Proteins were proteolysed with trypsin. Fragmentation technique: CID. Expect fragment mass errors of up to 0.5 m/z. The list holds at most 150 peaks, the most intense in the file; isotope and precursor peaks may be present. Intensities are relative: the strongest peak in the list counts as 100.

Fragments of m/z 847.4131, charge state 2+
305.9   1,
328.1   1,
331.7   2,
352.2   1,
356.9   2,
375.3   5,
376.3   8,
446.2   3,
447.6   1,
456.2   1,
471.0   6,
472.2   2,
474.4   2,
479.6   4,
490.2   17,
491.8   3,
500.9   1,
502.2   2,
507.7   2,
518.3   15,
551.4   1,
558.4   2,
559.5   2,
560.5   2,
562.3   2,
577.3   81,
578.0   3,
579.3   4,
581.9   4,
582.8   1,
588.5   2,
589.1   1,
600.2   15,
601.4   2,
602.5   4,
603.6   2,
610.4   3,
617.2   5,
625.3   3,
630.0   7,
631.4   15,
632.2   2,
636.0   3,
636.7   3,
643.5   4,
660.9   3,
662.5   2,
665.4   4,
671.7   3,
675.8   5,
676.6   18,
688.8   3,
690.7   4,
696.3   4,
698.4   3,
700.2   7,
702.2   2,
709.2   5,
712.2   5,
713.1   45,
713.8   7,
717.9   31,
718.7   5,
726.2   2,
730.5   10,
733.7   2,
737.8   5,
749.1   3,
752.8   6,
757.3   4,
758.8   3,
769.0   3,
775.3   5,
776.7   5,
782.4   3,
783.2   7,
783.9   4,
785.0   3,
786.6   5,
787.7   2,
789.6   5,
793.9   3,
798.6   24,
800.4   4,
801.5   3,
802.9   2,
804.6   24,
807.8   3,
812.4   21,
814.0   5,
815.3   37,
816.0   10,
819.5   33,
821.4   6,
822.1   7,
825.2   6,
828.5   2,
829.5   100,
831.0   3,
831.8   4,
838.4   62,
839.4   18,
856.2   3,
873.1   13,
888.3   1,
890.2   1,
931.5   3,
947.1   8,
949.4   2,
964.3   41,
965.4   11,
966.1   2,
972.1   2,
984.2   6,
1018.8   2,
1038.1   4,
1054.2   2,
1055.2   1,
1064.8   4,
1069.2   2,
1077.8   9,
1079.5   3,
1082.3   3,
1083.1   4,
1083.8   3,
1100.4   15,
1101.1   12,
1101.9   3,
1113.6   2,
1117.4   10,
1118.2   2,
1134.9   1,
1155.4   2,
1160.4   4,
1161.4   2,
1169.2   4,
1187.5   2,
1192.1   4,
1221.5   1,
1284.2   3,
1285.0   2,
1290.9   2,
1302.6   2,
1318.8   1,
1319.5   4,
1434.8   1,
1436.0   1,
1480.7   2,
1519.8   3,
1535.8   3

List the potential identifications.
1. QMDQNLC(+57.02)QVSNK(+229.16), 99%

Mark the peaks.
- b3, 375.3
- y1, 376.3
- y2, 490.2
- y3, 577.3
- b5-NH3, 600.2
- b5, 617.2
- y4, 676.6
- y10²⁺, 717.9
- b6, 730.5
- y5, 804.6
- precursor-H2O²⁺, 838.4
- y6, 964.3
- y6 M+1, 965.4
- y7, 1077.8
- b9-NH3, 1100.4
- b9, 1117.4

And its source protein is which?
A-kinase anchor protein 13 (Akap13, E9Q394, Mus musculus), residues 2643 to 2654.